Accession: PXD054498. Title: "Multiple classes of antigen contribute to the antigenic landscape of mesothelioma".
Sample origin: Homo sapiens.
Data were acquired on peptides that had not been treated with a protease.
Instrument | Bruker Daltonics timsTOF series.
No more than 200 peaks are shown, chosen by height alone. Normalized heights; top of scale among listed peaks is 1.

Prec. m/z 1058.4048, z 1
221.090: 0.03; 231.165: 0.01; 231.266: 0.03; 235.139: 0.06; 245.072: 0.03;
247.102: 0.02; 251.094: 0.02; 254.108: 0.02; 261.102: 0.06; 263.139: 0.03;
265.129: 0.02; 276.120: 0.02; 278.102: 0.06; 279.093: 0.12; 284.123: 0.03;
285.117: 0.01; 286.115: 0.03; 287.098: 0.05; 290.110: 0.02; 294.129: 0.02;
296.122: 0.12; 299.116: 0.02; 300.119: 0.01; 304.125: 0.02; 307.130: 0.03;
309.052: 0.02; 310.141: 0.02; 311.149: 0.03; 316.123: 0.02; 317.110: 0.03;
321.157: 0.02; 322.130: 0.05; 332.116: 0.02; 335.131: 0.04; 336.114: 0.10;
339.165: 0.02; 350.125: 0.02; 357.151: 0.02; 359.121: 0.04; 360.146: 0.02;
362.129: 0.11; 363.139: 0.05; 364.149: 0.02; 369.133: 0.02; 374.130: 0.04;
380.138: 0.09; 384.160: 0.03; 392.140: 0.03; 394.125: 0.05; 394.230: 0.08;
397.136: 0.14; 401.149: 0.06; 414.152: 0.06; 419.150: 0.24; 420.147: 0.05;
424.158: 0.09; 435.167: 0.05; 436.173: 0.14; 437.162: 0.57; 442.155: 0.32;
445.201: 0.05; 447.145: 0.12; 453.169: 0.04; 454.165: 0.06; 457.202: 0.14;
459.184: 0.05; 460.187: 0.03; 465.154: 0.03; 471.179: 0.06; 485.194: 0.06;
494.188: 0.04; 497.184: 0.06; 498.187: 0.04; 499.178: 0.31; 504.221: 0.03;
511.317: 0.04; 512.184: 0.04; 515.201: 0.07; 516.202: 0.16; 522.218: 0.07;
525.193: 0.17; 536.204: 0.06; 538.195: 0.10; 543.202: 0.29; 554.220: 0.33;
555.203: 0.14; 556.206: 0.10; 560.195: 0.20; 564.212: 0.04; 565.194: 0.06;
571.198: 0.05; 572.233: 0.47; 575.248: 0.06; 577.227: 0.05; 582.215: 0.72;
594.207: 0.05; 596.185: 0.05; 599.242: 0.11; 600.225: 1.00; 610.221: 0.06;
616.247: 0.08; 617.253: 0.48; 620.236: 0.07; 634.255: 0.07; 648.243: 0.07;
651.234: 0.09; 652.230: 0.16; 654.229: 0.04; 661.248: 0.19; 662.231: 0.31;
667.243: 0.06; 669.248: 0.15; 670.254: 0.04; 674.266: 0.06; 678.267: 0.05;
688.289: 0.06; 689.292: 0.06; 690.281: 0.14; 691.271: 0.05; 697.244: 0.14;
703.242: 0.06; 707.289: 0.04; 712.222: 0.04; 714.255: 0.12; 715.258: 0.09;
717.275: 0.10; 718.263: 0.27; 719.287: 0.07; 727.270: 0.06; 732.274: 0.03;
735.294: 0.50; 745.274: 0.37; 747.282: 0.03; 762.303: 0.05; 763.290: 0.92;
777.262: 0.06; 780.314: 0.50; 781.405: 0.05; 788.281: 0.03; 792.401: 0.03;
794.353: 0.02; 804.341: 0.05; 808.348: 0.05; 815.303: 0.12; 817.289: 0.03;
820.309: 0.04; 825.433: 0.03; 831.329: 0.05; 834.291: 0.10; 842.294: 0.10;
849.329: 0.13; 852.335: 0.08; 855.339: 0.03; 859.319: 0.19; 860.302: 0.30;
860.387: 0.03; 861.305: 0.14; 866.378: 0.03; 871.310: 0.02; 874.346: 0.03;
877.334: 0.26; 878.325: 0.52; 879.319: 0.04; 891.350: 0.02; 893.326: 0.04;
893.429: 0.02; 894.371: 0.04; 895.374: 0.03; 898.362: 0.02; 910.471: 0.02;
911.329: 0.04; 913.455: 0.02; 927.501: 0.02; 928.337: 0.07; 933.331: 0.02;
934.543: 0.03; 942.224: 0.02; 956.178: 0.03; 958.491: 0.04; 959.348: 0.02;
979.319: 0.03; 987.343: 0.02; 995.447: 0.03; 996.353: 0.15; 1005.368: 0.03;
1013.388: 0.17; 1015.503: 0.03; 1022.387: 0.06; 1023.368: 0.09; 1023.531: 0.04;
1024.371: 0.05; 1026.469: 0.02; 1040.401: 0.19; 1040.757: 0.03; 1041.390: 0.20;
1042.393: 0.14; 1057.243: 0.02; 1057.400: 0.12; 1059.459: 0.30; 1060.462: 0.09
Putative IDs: {"YDYTGYNY": "99%"}
Elemental formula: C50H59N9O17
Mass error: -5.1 ppm
Share of listed intensity explained: 50%
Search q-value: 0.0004
Assigned peaks: 221.09 is internal GY | 279.09 is b2 | 296.12 is y2 | 335.13 is internal GYN | 362.13 is internal DYT-H2O | 363.14 is internal DYT-H2O M+1 | 364.15 is internal DYT-H2O M+2 | 380.14 is internal DYT | 436.17 is internal TGYN | 437.16 is internal DYTG | 442.16 is b3 | 459.18 is y3 | 485.19 is internal YTGY | 498.19 is y4-H2O | 499.18 is y4-NH3 | 516.20 is y4 | 525.19 is b4-H2O | 543.20 is b4 | 572.23 is a5 | 582.22 is b5-H2O | 599.24 is y5-H2O | 600.23 is b5 | 617.25 is y5 | 735.29 is a6 | 745.27 is b6-H2O | 762.30 is y6-H2O | 763.29 is b6 | 780.31 is y6 | 849.33 is a7 | 859.32 is b7-H2O | 860.30 is b7-NH3 | 861.31 is b7-NH3 M+1 | 877.33 is b7 | 878.33 is y7-NH3 | 879.32 is y7-NH3 M+1 | 1040.40 is p-H2O | 1041.39 is p-NH3 | 1042.39 is p-NH3 M+1